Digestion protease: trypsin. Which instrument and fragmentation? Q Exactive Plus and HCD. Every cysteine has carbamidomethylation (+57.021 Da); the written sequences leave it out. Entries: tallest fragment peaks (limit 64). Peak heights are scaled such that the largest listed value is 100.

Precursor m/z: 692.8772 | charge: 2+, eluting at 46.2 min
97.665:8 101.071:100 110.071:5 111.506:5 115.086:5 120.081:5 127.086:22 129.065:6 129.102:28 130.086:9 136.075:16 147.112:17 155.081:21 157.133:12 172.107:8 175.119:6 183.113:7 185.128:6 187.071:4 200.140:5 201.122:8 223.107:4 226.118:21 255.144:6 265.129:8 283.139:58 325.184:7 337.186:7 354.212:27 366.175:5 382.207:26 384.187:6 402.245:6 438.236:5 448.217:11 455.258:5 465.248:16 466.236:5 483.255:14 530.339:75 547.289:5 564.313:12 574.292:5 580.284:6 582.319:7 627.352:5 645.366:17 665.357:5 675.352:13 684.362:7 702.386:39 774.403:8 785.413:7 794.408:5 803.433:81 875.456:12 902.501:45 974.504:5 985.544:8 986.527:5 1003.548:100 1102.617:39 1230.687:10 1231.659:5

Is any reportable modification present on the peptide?
No, none.

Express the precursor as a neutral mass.
With 1.00728 as the proton mass, (m/z − 1.00728) × 2 = 1383.740 Da.

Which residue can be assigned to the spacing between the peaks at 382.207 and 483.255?
The spacing of 101.048 matches threonine (T), whose residue mass is 101.048.

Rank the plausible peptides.
GPQVTVTGDGVARK
Confidence in the match: confident
Alternatives: -

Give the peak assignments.
y(1) 147.112 | y(5) 530.339 | y(6) 645.366 | y(7) 702.386 | y(8) 803.433 | y(9) 902.501 | y(10) 1003.548 | y(11) 1102.617 | b(2) 155.081 | b(3) 283.139 | b(4) 382.207 | b(5) 483.255 | b(6) 582.319 | y(1)-H2O 129.102 | y(1)-NH3 130.086 | y(6)-H2O 627.352 | y(10)-H2O 985.544 | y(10)-NH3 986.527 | b(3)-H2O 265.129 | b(5)-H2O 465.248 | b(6)-H2O 564.313 | b(7)-H2O 665.357 | a(2) 127.086 | a(3) 255.144 | a(4) 354.212 | a(5) 455.258 | parent-NH3(2+) 684.362 | internal VT-H2O 183.113 | internal VT 201.122 | internal PQ 226.118 | internal PQV 325.184 | immonium Q 101.071

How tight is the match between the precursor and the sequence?
Theory gives m/z 692.8808; the error is then -5.2 ppm.